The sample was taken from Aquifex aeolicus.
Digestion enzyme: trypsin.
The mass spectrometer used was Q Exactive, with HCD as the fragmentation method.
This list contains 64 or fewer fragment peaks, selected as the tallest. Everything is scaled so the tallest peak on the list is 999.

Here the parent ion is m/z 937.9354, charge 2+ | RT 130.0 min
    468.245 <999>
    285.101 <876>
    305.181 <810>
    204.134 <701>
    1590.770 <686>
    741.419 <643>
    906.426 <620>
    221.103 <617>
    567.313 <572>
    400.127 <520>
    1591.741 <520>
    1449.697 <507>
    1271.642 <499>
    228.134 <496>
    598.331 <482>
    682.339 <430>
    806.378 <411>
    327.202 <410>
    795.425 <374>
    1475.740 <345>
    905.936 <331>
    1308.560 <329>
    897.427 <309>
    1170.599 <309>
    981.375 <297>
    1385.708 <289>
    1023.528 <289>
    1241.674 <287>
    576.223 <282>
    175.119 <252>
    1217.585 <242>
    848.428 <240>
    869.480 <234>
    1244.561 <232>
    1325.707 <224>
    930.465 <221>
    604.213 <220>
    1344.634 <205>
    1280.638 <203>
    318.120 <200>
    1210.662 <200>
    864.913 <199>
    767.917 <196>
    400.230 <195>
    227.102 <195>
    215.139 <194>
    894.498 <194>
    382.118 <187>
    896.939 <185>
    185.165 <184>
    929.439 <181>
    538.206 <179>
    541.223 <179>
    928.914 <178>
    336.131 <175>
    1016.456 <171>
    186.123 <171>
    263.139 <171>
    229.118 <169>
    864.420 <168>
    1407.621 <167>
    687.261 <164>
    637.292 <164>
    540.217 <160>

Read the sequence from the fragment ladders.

The precursor at m/z 937.9354 with charge 2+ has a neutral mass of 1873.856 Da.

y ladder as read from the C-terminus, with water plus a proton (19.018) as the base:
y2 204.134: +185.116 = maybe G + K; order not shown
y3 305.181: +101.047 = T
y4 468.245: +163.064 = Y
y5 567.313: +99.068 = V
y6 682.339: +115.026 = D
y7 795.425: +113.086 = L/I
y8 894.498: +99.073 = V
y9 1023.528: +129.030 = E
y10 1170.599: +147.071 = F
y11 1271.642: +101.043 = T
y13 1475.740: +204.098 = maybe F + G; order not shown
y14 1590.770: +115.030 = D
From the last y ion to the whole peptide (MH+): 284.09 = maybe H + M(+15.99); order not shown

We read the b series from the N-terminus, starting from a proton (1.007):
b2 285.101: +284.094 = maybe H + M(+15.99); order not shown
b3 400.127: +115.026 = D
b5 604.213: +204.086 = maybe F + G; order not shown
b(n) 981.375: +377.162 = unidentified residues
b(n) 1308.560: +327.185 = unidentified residues
b(n) 1407.621: +99.061 = V

These singly charged ions give only part of the sequence: <284.094>D<204.086>TFEVLDVYT<185.116>. L stands for leucine or isoleucine, which have the same mass.

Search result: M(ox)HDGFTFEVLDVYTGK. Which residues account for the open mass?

284.094 = M(ox)H (calculated 284.094)
204.086 = GF (calculated 204.090)
185.116 = GK (calculated 185.116)
The whole peptide comes to 1873.856 Da, against 1873.856 measured.

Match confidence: 99%
Peak annotations: y4 at 468.25; b2 at 285.10; y3 at 305.18; y2 at 204.13; y14 at 1590.77; b2-CH4SO at 221.10; y5 at 567.31; b3 at 400.13; y11 at 1271.64; y6 at 682.34; y7 at 795.43; y13 at 1475.74; p-CH4SO 2+ at 905.94; b11 at 1308.56; y10 at 1170.60; b8 at 981.38; y9 at 1023.53; a5 at 576.22; b11-CH4SO at 1244.56; b5 at 604.21; y8 at 894.50; b3-H2O at 382.12; b3-CH4SO at 336.13; y2-H2O at 186.12; internal-VY at 263.14; internal-EV at 229.12; y15 2+ at 864.42; b12 at 1407.62; b6-H2O at 687.26; b5-CH4SO at 540.22